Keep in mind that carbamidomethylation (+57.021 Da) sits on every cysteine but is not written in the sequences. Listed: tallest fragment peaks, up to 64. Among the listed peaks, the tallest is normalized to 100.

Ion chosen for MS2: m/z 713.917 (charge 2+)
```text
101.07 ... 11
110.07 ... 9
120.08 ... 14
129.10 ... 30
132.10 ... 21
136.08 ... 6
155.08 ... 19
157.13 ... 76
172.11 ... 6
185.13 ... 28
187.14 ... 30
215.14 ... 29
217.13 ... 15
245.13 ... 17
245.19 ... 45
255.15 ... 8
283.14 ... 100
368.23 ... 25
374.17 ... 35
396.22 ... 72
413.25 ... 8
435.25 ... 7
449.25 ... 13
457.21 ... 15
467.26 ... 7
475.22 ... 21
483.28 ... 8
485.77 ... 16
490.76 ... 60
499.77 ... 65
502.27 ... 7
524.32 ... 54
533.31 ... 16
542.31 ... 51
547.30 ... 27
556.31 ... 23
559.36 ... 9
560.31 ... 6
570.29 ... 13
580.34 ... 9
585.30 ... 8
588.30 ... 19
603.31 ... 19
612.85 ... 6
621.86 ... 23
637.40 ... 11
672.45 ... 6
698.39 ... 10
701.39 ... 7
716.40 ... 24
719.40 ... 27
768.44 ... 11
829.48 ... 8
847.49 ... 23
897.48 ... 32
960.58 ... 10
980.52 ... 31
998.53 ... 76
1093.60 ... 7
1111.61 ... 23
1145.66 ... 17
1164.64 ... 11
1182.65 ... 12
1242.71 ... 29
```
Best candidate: ALPGQLKPFETLL
How sure: 0.99
Modifications: none; Elemental formula: C68H111N15O18; Explained intensity: 48%; Bonds covered: 7 of 12; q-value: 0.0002; From protein: Glutathione S-transferase P (GSTP1, P09211); Position in protein: 122-134; Protein's organism: Homo sapiens; Precursor neutral mass: 1425.819 Da; Termini: one end was not made by the enzyme
Peak annotations:
283.14 int(PGQ)
157.13 a2
396.22 int(LPGQ)
524.32 int(PGQLK)
245.19 y2
374.17 int(PFE)
1242.71 y11
185.13 b2
719.40 y6
847.49 y7
621.86 y11++
475.22 int(PFET)
132.10 y1
588.30 int(PFETL)
1145.66 y10
120.08 Imm-F
449.25 b5-H2O
1182.65 b11
101.07 Imm-Q
1164.64 b11-H2O
960.58 y8
580.34 b6
829.48 y7-H2O
467.26 b5
502.27 int(KPFE)
701.39 y6-H2O
612.85 y11-H2O++

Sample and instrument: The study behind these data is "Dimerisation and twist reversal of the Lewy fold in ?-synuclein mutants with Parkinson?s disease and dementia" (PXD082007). Derived from Homo sapiens. Sample conditions: material: brain; extract: sarkosyl-insoluble fraction; method: label-free LC-MS/MS, Q Exactive Plus. Peptides were produced with trypsin as the protease. Acquired with HCD fragmentation.